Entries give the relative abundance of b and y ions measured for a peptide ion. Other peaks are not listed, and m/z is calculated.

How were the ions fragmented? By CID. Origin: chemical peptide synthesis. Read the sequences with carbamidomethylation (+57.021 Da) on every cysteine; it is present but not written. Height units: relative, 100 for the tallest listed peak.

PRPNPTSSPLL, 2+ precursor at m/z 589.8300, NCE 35
245.186 3 y2
254.161 18 b2
281.658 2 b5(2+)
332.182 5 b6(2+)
342.239 39 y3
419.214 4 b8(2+)
429.271 14 y4
465.257 13 b4
467.741 24 b9(2+)
516.303 19 y5
524.283 100 b10(2+)
541.304 6 y10(2+)
562.310 14 b5
617.350 2 y6
663.357 8 b6
714.403 6 y7
750.389 20 b7
837.421 53 b8
925.499 25 y9
934.474 3 b9
1047.558 4 b10

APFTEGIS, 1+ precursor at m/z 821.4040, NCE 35
316.166 2 b3
417.213 4 b4
506.246 5 y5
546.256 20 b5
603.277 18 b6
653.314 4 y6
716.361 100 b7
750.367 2 y7

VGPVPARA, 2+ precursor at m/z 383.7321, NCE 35
157.097 2 b2
254.150 2 b3
305.687 100 y6(2+)
334.198 7 y7(2+)
339.208 6 b7(2+)
353.218 13 b4
414.246 24 y4
513.314 2 y5
610.367 4 y6
667.389 3 y7

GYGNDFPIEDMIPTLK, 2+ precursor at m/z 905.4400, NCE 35
458.297 38 y4
473.749 2 y8(2+)
507.183 6 b5
571.381 3 y5
578.818 1 y10(2+)
652.352 3 y11(2+)
654.252 11 b6
702.422 5 y6
751.305 1 b7
795.398 4 y14(2+)
817.449 8 y7
864.389 3 b8
876.929 17 y15(2+)
946.491 9 y8
993.431 3 b9
1059.575 4 y9
1108.458 3 b10
1156.628 100 y10
1239.499 3 b11
1303.697 21 y11
1352.583 31 b12
1418.724 5 y12
1550.683 1 b14
1663.767 3 b15

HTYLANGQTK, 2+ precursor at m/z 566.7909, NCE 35
239.114 23 b2
515.261 15 b4
547.283 15 y5
618.321 15 y6
731.405 23 y7
894.468 100 y8
995.516 38 y9

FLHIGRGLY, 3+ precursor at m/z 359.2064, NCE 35
182.081 47 y1
199.613 5 b3(2+)
256.155 2 b4(2+)
261.160 6 b2
284.666 2 b5(2+)
295.165 3 y2
339.700 29 y6(2+)
352.187 1 y3
391.227 24 b7(2+)
398.219 26 b3
408.230 51 y7(2+)
447.769 100 b8(2+)
464.772 21 y8(2+)
508.288 2 y4
511.303 27 b4
565.309 16 y5
678.393 14 y6
781.447 2 b7

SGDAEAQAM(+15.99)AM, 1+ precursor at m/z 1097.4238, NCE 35
439.168 5 y4
460.167 2 b5
531.205 6 b6
567.227 12 y5
638.264 14 y6
659.263 20 b7
730.300 30 b8
767.306 3 y7
838.343 5 y8
877.336 47 b9
948.373 100 b10

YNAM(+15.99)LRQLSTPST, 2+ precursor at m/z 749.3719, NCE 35
278.114 1 b2
304.150 37 y3
405.198 8 y4
492.230 4 y5
597.800 5 b10(2+)
605.314 4 y6
609.270 2 b5
610.819 2 y11(2+)
646.327 2 b11(2+)
689.843 17 b12(2+)
733.373 3 y7
765.371 4 b6
889.474 5 y8
893.430 7 b7
1002.558 3 y9
1006.514 26 b8
1093.546 16 b9
1149.593 2 y10
1194.594 100 b10
1220.630 2 y11

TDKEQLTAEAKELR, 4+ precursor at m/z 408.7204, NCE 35
173.092 2 b3(2+)
175.119 2 y1
217.082 3 b2
273.174 3 y4(2+)
288.203 9 y2
301.643 4 b5(2+)
306.507 4 y8(3+)
308.692 42 y5(2+)
344.201 10 y9(3+)
345.177 2 b3
358.185 4 b6(2+)
373.214 3 y6(2+)
386.887 2 y10(3+)
417.246 6 y3
429.902 1 y11(3+)
444.227 2 b8(2+)
459.256 69 y8(2+)
472.600 57 y12(3+)
474.219 2 b4
486.588 1 b13(3+)
508.748 16 b9(2+)
510.942 100 y13(3+)
515.798 12 y9(2+)
545.341 2 y4
579.828 2 y10(2+)
602.278 6 b5
616.378 4 y5
644.349 6 y11(2+)
672.836 1 b12(2+)
715.362 2 b6

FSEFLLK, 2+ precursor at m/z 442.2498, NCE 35
147.113 8 y1
235.108 30 b2
260.197 10 y2
260.678 2 y4(2+)
364.150 6 b3
373.281 6 y3
511.219 3 b4
520.349 22 y4
624.303 6 b5
649.392 100 y5
736.424 60 y6
737.387 28 b6

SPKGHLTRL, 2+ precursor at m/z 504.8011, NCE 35
185.092 2 b2
288.203 2 y2
313.187 5 b3
320.200 3 y5(2+)
348.711 3 y6(2+)
370.208 4 b4
389.251 10 y3
412.759 100 y7(2+)
439.254 13 b8(2+)
461.285 16 y8(2+)
620.352 2 b6
639.394 11 y5
696.415 43 y6
721.399 1 b7
824.510 6 y7

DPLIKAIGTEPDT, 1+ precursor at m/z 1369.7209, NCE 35
439.255 5 b4
567.350 3 b5
638.387 12 b6
732.341 3 y7
751.471 21 b7
803.378 4 y8
808.493 7 b8
909.540 8 b9
931.473 10 y9
1038.583 72 b10
1044.557 5 y10
1135.636 12 b11
1157.641 10 y11
1250.663 31 b12
1254.694 100 y12

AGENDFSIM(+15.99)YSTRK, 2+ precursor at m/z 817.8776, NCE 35
258.108 4 b3
303.214 6 y2
372.151 7 b4
404.262 10 y3
457.742 3 y7(2+)
487.178 39 b5
491.294 37 y4
501.258 6 y8(2+)
574.792 20 y9(2+)
632.306 21 y10(2+)
634.247 17 b6
654.357 63 y5
689.327 90 y11(2+)
721.279 19 b7
744.825 31 b13(2+)
753.848 57 y12(2+)
782.359 33 y13(2+)
801.392 79 y6
834.363 7 b8
914.476 36 y7
981.398 4 b9
1001.508 87 y8
1144.462 9 b10
1148.577 100 y9
1231.494 6 b11
1263.604 17 y10
1377.647 6 y11
1488.642 9 b13
1506.689 11 y12